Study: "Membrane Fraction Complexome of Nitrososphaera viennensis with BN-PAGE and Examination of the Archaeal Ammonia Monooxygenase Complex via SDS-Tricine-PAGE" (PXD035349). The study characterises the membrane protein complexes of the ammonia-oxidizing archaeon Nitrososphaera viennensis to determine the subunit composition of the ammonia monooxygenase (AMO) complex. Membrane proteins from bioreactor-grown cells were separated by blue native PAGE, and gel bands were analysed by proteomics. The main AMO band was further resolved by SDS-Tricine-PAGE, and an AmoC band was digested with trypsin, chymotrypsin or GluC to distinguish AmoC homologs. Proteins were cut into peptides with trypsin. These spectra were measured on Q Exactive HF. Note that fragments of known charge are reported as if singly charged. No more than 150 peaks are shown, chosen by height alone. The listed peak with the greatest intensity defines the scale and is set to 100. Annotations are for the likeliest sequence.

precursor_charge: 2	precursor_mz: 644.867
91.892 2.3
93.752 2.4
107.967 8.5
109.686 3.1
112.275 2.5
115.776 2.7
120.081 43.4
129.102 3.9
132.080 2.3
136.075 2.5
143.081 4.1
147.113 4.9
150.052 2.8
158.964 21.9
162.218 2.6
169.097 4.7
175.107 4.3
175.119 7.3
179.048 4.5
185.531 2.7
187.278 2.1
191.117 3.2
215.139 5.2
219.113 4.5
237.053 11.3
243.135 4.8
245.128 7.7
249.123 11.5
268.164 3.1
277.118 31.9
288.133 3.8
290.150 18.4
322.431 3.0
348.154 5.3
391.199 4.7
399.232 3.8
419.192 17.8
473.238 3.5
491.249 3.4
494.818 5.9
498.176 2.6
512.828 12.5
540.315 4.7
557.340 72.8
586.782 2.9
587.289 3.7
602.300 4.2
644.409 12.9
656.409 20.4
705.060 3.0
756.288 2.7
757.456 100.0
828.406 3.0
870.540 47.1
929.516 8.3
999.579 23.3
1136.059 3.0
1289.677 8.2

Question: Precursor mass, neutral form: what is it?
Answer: Multiplying (m/z − 1.00728) by 2 gives a neutral mass of 1287.719 Da.

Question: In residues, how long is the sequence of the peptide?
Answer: 12 residues in total.

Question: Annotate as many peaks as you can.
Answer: 175.119 y1 +R | 557.340 y5 | 656.409 y6 +V | 757.456 y7 +T | 870.540 y8 +I | 999.579 y9 +E | 143.081 b2 +AA | 290.150 b3 +F | 419.192 b4 +E | 540.315 y5-17 | 391.199 a4 | 191.117 int(AF-28) | 215.139 int(IT) | 219.113 int(AF) | 243.135 int(EI) | 249.123 int(FE-28) | 277.118 int(FE) | 348.154 int(AFE) | 491.249 int(FEIT) | 120.081 imm(F)

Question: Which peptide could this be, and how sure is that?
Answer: AAFEITVPTIAR
Confidence: 99%

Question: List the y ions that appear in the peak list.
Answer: y1, y5, y6, y7, y8 and y9.

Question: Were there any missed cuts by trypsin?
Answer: No, none.

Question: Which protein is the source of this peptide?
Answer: Multifunctional fusion protein (rpoA, A0A060HJ87), residues 1268 to 1279.